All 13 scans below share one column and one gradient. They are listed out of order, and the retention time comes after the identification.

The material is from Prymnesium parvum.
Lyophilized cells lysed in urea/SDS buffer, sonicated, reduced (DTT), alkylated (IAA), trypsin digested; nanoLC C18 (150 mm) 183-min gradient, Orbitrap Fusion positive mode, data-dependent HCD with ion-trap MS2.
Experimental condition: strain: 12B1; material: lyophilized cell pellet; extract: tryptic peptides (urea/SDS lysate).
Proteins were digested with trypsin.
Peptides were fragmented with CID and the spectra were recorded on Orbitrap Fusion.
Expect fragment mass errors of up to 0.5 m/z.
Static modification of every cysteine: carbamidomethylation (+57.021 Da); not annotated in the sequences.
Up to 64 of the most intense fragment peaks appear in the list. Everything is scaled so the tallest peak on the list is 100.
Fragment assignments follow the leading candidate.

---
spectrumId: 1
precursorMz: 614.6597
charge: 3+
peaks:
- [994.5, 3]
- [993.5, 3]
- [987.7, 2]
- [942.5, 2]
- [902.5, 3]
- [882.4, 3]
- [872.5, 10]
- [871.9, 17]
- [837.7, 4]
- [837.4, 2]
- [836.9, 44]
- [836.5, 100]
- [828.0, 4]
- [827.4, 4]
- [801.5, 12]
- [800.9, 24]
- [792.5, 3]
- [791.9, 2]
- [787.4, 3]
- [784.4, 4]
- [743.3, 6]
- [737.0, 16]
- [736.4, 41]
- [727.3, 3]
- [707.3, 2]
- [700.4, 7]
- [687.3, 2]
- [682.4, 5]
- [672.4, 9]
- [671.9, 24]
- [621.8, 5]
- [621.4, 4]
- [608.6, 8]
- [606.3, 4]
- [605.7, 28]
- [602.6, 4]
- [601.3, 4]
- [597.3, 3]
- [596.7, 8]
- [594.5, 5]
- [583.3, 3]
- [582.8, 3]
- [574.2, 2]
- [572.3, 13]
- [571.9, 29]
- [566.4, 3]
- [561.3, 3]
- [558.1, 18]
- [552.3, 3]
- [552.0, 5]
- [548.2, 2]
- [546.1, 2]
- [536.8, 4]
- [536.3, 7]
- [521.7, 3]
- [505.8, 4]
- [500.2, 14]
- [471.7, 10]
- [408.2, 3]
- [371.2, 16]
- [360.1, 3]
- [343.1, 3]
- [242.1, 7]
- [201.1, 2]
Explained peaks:
242.1: b3
371.2: b4
471.7: y8 2+
500.2: b5
536.3: y9 2+
558.1: y15 3+
561.3: y5
571.9: y10 2+
583.3: b6-H2O
601.3: b6
621.4: y11 2+
671.9: y12 2+
682.4: b7-H2O
736.4: y13 2+
800.9: y14 2+
836.5: y15 2+
871.9: y16 2+
942.5: y8
ID: VAAEETVAEQPRPVAFK
P(correct): 99%
Retention time: 58.5 min

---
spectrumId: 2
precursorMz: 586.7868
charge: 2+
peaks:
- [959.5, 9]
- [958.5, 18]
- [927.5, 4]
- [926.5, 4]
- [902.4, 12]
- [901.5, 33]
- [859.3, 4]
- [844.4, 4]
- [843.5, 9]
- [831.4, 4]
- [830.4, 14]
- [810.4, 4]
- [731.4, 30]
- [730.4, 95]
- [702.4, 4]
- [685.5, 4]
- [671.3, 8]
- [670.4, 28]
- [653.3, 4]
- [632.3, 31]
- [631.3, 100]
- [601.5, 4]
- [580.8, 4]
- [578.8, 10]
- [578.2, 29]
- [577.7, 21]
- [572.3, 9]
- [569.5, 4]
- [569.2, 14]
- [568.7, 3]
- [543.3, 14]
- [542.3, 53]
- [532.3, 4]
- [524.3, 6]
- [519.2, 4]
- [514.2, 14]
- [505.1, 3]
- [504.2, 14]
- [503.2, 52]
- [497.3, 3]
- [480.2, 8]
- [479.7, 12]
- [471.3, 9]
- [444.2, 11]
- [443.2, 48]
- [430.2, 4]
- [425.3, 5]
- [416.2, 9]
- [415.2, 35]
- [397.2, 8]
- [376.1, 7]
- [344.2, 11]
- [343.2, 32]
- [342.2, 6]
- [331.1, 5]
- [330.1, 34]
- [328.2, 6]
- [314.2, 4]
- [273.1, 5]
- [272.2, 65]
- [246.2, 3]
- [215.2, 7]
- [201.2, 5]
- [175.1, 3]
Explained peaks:
175.1: y1
215.2: b2
272.2: y2
330.1: b3
343.2: y3
415.2: a4
425.3: b4-H2O
443.2: b4
444.2: b4 isotope
479.7: y8 2+
503.2: y4
504.2: y4 isotope
524.3: b5-H2O
542.3: b5
543.3: b5 isotope
577.7: precursor-H2O 2+
631.3: y5
632.3: y5 isotope
653.3: b6-NH3
670.4: b6
671.3: b6 isotope
730.4: y6
731.4: y6 isotope
830.4: b7
831.4: b7 isotope
843.5: y7
844.4: y7 isotope
901.5: b8
902.4: b8 isotope
958.5: y8
959.5: y8 isotope
ID: VDDIVQCAPR
P(correct): 99%
Retention time: 48.0 min

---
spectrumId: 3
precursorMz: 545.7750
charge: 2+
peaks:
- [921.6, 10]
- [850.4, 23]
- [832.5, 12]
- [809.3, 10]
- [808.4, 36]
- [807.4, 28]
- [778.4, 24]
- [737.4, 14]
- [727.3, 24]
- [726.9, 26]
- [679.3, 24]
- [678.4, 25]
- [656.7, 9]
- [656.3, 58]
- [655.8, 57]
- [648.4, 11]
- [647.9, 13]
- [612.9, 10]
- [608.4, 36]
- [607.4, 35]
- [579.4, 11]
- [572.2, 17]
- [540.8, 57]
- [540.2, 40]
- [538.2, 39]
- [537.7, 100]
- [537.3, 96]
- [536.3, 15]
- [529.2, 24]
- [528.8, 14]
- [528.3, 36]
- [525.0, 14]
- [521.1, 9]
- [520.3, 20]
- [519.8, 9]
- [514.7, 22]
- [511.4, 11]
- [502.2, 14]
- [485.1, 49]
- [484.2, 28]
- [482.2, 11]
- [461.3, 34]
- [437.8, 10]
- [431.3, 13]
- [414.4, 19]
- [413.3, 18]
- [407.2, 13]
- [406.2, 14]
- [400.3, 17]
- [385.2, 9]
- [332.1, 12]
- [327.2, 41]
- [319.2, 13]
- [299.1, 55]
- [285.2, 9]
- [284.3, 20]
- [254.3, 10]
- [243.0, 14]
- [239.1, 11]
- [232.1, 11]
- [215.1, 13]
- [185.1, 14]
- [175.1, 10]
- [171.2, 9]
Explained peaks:
171.2: b2
175.1: y1
215.1: y2-NH3
232.1: y2
284.3: b3
319.2: y3
385.2: a4
406.2: y4
413.3: b4
484.2: b5
520.3: y5
521.1: y5 isotope
537.7: precursor-NH3 2+
607.4: y6
678.4: y7
807.4: y8
ID: GLIEASNSSGR
P(correct): 99%
Retention time: 30.7 min

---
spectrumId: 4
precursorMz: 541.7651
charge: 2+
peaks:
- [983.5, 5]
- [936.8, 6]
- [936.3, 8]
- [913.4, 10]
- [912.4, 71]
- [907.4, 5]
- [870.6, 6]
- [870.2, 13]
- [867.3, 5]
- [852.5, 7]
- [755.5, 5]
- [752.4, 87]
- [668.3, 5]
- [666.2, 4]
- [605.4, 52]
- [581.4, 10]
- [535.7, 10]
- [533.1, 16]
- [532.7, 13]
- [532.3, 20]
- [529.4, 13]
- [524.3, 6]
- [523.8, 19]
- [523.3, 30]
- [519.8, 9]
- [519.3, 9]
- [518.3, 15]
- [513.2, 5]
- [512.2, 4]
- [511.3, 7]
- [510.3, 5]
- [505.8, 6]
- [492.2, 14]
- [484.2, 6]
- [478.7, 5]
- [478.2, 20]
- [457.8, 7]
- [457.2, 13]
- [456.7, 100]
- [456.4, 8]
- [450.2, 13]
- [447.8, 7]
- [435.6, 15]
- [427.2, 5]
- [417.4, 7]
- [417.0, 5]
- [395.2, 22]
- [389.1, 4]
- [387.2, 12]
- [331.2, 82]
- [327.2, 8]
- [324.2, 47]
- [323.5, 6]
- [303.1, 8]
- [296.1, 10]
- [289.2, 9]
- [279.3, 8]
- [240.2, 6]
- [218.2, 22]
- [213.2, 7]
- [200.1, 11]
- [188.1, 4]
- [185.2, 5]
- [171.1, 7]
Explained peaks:
171.1: b2
200.1: y2-H2O
218.2: y2
289.2: y3
303.1: a3
331.2: b3
417.4: y4
450.2: a4
456.7: y8 2+
478.2: b4
492.2: y9 2+
518.3: y5
532.7: precursor-H2O 2+
605.4: y6
666.2: b6
752.4: y7
912.4: y8
913.4: y8 isotope
936.3: b9
983.5: y9
ID: VACFSTQAAK
P(correct): 99%
Retention time: 31.5 min

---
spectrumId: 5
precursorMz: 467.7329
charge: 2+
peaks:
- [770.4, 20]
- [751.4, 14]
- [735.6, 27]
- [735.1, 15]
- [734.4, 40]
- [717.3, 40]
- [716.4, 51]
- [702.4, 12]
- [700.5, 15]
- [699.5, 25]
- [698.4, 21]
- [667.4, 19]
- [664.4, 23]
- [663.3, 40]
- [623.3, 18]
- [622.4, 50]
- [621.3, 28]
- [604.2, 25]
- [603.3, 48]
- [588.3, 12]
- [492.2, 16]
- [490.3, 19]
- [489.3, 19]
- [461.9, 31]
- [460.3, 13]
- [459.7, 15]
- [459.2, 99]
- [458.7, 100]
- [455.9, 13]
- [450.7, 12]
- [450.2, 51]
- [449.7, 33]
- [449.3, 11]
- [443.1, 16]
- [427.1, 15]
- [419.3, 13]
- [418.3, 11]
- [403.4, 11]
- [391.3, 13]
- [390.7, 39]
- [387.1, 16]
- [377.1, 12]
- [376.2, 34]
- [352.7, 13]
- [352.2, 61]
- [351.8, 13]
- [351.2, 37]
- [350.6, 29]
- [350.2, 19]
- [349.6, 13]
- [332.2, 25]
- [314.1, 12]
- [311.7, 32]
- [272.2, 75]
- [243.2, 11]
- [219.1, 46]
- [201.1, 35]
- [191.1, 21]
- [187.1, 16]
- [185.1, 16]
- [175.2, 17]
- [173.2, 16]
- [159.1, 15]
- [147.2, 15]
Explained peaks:
175.2: y1
191.1: a2
201.1: b2-H2O
219.1: b2
272.2: y2
314.1: b3-H2O
332.2: b3
387.1: y3
419.3: b4
458.7: precursor-H2O 2+
603.3: y5
604.2: y5 isotope
663.3: b6
698.4: y6-H2O
716.4: y6
ID: AFLSEDPR
P(correct): 99%
Retention time: 49.7 min

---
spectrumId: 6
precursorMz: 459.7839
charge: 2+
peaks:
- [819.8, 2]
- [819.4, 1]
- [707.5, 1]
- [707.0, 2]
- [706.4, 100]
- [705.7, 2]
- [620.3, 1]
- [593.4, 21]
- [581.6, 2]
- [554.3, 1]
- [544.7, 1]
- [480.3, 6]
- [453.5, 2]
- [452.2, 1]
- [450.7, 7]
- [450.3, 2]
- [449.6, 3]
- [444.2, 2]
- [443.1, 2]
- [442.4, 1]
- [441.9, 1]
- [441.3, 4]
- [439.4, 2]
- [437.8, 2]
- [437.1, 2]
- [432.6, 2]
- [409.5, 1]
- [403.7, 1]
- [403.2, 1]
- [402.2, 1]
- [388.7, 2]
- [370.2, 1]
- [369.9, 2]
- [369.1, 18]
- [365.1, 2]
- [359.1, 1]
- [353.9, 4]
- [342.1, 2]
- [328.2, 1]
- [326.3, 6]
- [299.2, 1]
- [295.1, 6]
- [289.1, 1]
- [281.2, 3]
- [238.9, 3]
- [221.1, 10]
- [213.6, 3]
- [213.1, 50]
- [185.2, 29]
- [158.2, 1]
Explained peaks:
185.2: a2
213.1: b2
326.3: b3
353.9: y6 2+
365.1: y3
439.4: b4
450.7: precursor-H2O 2+
480.3: y4
593.4: y5
706.4: y6
ID: VLLLDAFK
P(correct): 99%
Retention time: 98.9 min

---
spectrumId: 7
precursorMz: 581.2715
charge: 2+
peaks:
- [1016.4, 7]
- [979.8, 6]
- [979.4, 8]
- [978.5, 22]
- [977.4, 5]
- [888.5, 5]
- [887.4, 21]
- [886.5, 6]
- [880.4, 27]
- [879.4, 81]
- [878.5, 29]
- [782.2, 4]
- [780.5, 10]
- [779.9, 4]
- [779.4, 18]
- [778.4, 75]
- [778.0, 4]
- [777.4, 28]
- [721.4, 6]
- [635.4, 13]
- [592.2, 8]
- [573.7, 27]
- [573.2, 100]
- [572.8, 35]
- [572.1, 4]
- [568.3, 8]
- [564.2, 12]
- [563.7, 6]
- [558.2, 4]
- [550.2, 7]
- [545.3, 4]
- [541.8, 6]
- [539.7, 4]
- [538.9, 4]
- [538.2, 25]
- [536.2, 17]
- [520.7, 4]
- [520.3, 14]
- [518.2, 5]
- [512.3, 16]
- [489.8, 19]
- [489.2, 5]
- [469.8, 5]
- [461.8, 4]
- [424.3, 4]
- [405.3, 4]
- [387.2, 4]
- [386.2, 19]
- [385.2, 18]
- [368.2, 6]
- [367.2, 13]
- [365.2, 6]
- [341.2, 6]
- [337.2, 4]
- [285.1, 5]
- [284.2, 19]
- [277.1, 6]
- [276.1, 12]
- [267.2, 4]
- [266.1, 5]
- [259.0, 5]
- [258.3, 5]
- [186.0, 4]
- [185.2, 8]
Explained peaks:
185.2: b2
259.0: y2-NH3
266.1: b3-H2O
276.1: y2
284.2: b3
367.2: b4-H2O
385.2: b4
405.3: y3
424.3: b5-H2O
489.2: y8 2+
777.4: y6
878.5: y7
886.5: b8
977.4: y8
ID: SPVTGEWEEK
P(correct): 99%
Retention time: 47.8 min

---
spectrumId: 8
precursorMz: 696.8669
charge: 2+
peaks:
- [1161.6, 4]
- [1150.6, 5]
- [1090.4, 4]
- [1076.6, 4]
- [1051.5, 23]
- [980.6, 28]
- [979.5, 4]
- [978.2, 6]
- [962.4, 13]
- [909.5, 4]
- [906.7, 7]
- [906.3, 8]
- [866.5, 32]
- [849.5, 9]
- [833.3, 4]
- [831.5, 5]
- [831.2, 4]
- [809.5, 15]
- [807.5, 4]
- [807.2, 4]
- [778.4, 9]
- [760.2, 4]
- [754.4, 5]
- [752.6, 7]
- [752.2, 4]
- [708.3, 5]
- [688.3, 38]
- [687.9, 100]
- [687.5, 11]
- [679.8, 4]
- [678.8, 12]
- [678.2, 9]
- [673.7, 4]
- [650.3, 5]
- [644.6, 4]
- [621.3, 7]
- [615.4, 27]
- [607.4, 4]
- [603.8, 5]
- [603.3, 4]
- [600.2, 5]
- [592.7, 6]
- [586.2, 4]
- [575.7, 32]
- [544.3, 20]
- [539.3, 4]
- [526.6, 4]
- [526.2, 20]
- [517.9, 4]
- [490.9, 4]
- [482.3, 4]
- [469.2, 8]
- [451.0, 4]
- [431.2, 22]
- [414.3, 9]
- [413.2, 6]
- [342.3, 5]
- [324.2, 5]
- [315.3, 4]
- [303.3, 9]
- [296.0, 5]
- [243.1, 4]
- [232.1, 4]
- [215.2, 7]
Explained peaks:
232.1: y2
243.1: b2
303.3: y3
324.2: b3-H2O
342.3: b3
431.2: y4
490.9: y10 2+
544.3: y5
575.7: y12 2+
615.4: y6
687.9: precursor-H2O 2+
752.6: y7
778.4: b8
809.5: y8
831.5: b9-H2O
849.5: b9
866.5: y9
962.4: b10
980.6: y10
1051.5: y11
1150.6: y12
1161.6: b12
ID: EIVANGGHAIQAGR
P(correct): 99%
Retention time: 31.2 min

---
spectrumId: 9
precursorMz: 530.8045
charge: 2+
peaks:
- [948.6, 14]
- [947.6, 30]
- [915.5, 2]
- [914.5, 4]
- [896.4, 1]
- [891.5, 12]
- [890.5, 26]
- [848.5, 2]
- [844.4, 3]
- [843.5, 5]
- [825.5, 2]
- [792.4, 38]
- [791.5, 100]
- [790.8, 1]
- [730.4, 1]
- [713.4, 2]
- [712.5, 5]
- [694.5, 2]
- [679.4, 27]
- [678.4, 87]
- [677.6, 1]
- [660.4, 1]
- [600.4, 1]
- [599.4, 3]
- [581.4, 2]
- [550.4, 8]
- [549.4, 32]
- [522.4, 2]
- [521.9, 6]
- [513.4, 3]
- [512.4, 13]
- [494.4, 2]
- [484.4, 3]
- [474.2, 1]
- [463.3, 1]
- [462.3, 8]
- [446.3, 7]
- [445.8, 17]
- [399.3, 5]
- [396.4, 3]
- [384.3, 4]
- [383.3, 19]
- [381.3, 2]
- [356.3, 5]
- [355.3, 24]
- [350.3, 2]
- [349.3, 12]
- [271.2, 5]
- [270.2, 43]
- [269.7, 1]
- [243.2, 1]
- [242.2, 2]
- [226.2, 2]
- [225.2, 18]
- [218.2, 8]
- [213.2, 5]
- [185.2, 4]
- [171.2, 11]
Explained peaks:
171.2: b2
218.2: y2
242.2: a3
270.2: b3
349.3: y3
350.3: y3 isotope
355.3: a4
383.3: b4
384.3: b4 isotope
396.4: y7 2+
445.8: y8 2+
462.3: y4
463.3: y4 isotope
484.4: a5
494.4: b5-H2O
512.4: b5
513.4: b5 isotope
521.9: precursor-H2O 2+
549.4: y5
550.4: y5 isotope
581.4: b6-H2O
599.4: b6
600.4: b6 isotope
660.4: y6-H2O
678.4: y6
679.4: y6 isotope
694.5: b7-H2O
712.5: b7
713.4: b7 isotope
791.5: y7
792.4: y7 isotope
825.5: b8-H2O
843.5: b8
844.4: b8 isotope
890.5: y8
891.5: y8 isotope
914.5: b9
915.5: b9 isotope
947.6: y9
948.6: y9 isotope
ID: IGVIESLMAK
P(correct): 99%
Retention time: 88.7 min

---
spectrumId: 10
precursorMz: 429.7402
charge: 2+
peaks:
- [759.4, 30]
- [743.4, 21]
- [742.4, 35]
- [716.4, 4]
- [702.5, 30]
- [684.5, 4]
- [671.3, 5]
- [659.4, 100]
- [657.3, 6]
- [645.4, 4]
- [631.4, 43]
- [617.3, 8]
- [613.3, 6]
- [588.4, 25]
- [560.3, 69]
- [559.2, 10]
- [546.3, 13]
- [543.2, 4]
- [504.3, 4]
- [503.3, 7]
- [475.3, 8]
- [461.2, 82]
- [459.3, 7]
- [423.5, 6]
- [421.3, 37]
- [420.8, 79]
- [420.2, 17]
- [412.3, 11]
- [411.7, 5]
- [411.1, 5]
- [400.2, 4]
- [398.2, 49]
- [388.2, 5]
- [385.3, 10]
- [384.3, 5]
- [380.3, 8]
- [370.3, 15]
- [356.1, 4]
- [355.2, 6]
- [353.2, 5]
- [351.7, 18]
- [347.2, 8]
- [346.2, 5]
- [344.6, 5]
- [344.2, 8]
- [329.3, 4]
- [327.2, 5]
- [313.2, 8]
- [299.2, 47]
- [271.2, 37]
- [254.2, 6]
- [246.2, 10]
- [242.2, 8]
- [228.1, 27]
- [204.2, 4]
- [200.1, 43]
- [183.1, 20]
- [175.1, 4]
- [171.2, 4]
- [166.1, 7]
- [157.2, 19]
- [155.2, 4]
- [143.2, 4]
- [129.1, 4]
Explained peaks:
129.1: a2
157.2: b2 or y1-H2O
175.1: y1
200.1: a3
228.1: b3
246.2: y2
299.2: b4
329.3: y3-H2O
347.2: y3
351.7: y7 2+
370.3: a5
380.3: y8 2+ or b5-H2O
398.2: b5
420.8: precursor-H2O 2+
461.2: y4
560.3: y5
631.4: y6
702.5: y7
759.4: y8
ID: VGAAVNTAR
P(correct): 99%
Retention time: 14.4 min

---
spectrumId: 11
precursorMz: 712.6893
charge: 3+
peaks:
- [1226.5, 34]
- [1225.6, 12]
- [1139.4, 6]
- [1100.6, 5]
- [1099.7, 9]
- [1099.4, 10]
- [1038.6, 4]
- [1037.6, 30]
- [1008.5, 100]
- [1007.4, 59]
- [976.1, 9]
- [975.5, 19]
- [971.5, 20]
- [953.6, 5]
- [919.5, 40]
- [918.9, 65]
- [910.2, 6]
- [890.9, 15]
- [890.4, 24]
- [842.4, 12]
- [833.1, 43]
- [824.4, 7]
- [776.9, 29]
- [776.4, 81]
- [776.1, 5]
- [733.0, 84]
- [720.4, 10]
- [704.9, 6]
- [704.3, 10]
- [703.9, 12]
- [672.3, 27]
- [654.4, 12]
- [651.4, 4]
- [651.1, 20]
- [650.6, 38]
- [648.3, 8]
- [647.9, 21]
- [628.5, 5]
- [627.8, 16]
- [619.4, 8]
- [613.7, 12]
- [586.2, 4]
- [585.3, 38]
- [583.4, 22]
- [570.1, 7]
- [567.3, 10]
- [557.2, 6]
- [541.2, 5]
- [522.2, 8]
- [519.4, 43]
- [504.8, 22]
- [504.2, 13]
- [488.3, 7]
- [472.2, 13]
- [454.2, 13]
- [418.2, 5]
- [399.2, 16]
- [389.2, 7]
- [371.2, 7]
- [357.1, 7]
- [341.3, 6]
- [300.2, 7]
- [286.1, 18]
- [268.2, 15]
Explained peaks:
300.2: b3
357.1: b4
371.2: y4-H2O
389.2: y4
454.2: b5-H2O
472.2: b5
488.3: y5
519.4: y10 2+
567.3: b6-H2O
583.4: y11 2+
585.3: b6
586.2: b6 isotope
619.4: y6
627.8: b13 2+
647.9: y12 2+
651.1: y19 3+
654.4: b7-H2O
672.3: b7
704.3: y13 2+
720.4: y7
733.0: y14 2+
776.4: y15 2+
833.1: y16 2+
842.4: b9
890.4: y17 2+
910.2: y18-H2O 2+
918.9: y18 2+
953.6: b10-H2O
971.5: b10
975.5: y19 2+
1037.6: y10
1038.6: y10 isotope
1099.7: b11
1100.6: b11 isotope
ID: ADLGDLSGLEKPGYTMVNGAK
P(correct): 99%
Retention time: 88.3 min

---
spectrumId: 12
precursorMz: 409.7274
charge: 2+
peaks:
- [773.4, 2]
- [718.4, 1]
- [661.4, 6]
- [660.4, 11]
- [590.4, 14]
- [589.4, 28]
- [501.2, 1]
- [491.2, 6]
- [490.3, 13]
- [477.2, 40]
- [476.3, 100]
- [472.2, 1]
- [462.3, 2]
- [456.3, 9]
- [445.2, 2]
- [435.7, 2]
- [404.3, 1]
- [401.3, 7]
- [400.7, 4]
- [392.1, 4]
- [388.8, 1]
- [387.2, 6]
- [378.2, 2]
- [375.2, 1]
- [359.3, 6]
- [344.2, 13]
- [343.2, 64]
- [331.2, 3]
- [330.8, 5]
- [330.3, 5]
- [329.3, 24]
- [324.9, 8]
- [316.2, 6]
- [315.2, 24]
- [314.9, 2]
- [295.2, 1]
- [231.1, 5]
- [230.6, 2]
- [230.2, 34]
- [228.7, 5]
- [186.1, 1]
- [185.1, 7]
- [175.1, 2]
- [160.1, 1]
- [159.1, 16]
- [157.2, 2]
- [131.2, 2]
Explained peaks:
131.2: a2
157.2: y1-H2O
159.1: b2
175.1: y1
230.2: b3
315.2: a4
329.3: y3
330.8: y6 2+
343.2: b4
359.3: y7 2+
400.7: precursor-H2O 2+
462.3: a5
476.3: y4
477.2: y4 isotope
490.3: b5
589.4: y5
590.4: y5 isotope
660.4: y6
661.4: y6 isotope
ID: TGAIFPGR
P(correct): 99%
Retention time: 45.6 min

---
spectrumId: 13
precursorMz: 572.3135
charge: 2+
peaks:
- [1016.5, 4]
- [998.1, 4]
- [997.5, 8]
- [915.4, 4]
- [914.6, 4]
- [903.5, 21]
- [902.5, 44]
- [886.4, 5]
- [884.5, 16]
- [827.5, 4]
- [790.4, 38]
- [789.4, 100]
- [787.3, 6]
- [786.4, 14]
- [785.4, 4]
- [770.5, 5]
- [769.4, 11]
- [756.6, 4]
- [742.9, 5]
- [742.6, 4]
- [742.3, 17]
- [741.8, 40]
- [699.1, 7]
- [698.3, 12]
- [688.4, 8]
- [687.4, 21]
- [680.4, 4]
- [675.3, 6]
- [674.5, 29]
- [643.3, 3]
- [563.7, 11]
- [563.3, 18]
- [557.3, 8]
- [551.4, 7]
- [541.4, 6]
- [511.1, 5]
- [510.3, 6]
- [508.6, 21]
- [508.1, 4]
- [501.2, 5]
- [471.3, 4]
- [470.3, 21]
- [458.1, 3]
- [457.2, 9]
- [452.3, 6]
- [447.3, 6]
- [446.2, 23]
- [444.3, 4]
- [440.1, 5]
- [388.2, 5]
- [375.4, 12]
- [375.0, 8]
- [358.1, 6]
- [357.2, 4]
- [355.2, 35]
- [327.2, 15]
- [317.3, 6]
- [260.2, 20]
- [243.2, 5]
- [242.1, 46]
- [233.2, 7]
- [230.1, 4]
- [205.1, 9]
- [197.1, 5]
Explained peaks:
242.1: b3
260.2: y2
327.2: a4
355.2: b4
357.2: y3-H2O
358.1: y3-NH3
375.4: y3
446.2: y4
447.3: y4 isotope
452.3: b5-H2O
470.3: b5
471.3: b5 isotope
508.6: y9 2+
551.4: b6-H2O
557.3: y5-H2O
563.3: precursor-H2O 2+
674.5: y6
675.3: y6 isotope
680.4: b7-H2O
698.3: b7
769.4: b8
770.5: b8 isotope
789.4: y7
790.4: y7 isotope
884.5: b9 or y8-H2O
902.5: y8
903.5: y8 isotope
997.5: b10
ID: GALLDVEADLK
P(correct): 99%
Retention time: 88.0 min